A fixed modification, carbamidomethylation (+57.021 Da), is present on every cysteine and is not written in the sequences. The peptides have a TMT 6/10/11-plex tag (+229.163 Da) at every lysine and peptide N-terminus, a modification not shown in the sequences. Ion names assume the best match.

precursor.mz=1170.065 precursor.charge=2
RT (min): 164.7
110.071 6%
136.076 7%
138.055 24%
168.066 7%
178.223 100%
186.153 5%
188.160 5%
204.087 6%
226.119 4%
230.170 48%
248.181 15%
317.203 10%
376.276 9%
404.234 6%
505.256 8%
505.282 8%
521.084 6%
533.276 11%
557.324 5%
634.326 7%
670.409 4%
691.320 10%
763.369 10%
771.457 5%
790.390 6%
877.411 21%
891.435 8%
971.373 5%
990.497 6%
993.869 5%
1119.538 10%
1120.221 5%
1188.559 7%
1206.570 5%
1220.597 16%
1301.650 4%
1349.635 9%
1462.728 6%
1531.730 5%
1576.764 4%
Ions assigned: y4+ (505.26), y6+ +GE (691.32), y7+ +V (790.39), y8+ +T (891.44), y11+ +SLE (1220.60), y12+ +E (1349.64), y13+ +I (1462.73), y14+ +N (1576.76), b1+ +S (317.20), b2+ +S (404.23), b3+ +E (533.28), b4+ +T (634.33), b5+ +E (763.37), b6+ +N (877.41), b7+ +I (990.50), b8+ +E (1119.54), b9+ +S (1206.57), b9-H2O+ (1188.56), b10-H2O+ (1301.65), b12-H2O+ (1531.73), a3+ (505.28), tag ion (230.17)
Peptide call: SSETENIESLETVGECLGR
Posterior probability: 0.99
Also possible: -
Modifications: only the fixed ones | Monoisotopic mass: 2338.1161 Da | Intensity explained: 50% | Bonds covered: 13 of 18 | Observed mass: 2338.115 Da | Stretches of unproven order: L10-E11, G14-E15, C16-R19

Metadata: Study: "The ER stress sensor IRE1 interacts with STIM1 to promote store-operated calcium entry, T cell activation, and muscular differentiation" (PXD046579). Taxon: Mus musculus. Sample conditions: strain: mouse embryonic fibroblasts; material: cells; medium: 25 mM glucose medium; extract: Fe-NTA phosphopeptide enrichment; mixed genotypes: IRE1 knockout and IRE1 knockout with IRE1-HA re-expression. Proteolysis was carried out with trypsin. Setup: Orbitrap Fusion Lumos, HCD.